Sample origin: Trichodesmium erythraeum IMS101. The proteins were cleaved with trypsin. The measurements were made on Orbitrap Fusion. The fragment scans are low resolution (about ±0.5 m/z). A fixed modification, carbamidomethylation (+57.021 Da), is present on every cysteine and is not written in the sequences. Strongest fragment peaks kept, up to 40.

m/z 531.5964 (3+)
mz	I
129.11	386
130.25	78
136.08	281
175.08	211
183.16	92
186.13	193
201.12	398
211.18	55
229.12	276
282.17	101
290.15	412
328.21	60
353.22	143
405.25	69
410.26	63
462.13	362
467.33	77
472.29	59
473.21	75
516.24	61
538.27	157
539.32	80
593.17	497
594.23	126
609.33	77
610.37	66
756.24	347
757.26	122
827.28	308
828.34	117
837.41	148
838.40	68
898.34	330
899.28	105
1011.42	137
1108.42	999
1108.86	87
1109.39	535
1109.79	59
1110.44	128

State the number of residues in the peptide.
It contains 15 residues.

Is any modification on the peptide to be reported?
The answer is no.

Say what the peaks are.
{"y10": 1108.42, "y5": 593.17, "y2": 290.15, "a2": 201.12, "y4": 462.13, "y6": 756.24, "y8": 898.34, "y7": 827.28, "imm(Y)": 136.08, "b2": 229.12, "y1": 175.08, "b9": 837.41, "y9": 1011.42, "y5 M+1": 594.23, "y6 M+1": 757.26, "y7 M+1": 828.34, "y8 M+1": 899.28, "b3-H2O": 282.17, "b5-H2O": 467.33, "b9 M+1": 838.40, "b9-H2O++": 410.26, "b2-H2O": 211.18}

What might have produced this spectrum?
VEAGKPLAAYMGDDR
Chance of being right: 0.99

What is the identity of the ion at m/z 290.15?
The peak at m/z 290.15 comes from y2, that is, the last 2 residues (DR), charge 1+.

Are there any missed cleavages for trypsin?
Missed cleavages: none.

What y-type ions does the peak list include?
y1, y2, y4, y5, y6, y7, y8, y9 and y10.

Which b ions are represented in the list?
b2 and b9.